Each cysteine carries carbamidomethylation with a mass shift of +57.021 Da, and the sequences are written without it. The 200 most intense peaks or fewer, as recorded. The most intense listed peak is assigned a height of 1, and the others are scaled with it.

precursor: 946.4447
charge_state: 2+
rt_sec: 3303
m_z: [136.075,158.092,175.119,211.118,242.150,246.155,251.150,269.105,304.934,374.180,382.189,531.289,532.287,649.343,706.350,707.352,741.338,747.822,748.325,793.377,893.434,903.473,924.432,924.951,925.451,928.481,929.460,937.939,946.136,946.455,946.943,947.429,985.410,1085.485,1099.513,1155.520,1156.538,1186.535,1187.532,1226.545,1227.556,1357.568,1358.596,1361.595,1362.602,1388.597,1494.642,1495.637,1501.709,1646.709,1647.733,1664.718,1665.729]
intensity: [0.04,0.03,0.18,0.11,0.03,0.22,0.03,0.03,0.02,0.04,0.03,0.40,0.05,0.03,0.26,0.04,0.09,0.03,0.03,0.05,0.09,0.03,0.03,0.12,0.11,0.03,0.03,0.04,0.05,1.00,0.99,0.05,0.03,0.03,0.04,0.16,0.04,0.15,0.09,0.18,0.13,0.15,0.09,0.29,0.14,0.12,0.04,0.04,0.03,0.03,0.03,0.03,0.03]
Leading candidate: ARYLSDTYEFDVGEAR [almost certain]
PTMs: none | Theoretical neutral mass: 1890.8748 Da | Share of listed intensity explained: 39% | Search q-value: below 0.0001 | Protein match: Tr-type G domain-containing protein (DPMN_107685, A0A9D4K7C8) | Species: Dreissena polymorpha | Observed mass: 1890.875 Da | Residues whose order the peaks leave open: A1-R2, Y3-L4, S5-D6, Y8-E9, F10-D11, V12-E14
Ions assigned: 175.12 = y1, 246.16 = y2, 531.29 = y5, 793.38 = y7, 1085.49 = y9, 1186.54 = y10, 1388.60 = y12, 1664.72 = y14, 706.35 = b6, 1099.51 = b9, 1361.60 = b11, 1646.71 = b14, 158.09 = y1-NH3, 1647.73 = y14-NH3, 211.12 = b2-NH3, 374.18 = b3-NH3, 937.94 = precursor-NH3++, 136.08 = Y immonium, 707.35 = b6 M+1, 1187.53 = y10 M+1, 1362.60 = b11 M+1, 1665.73 = y14 M+1

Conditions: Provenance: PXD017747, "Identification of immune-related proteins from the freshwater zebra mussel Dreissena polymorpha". The sample material stems from Dreissena polymorpha. The protease here was trypsin. The measurements were made on Q Exactive HF.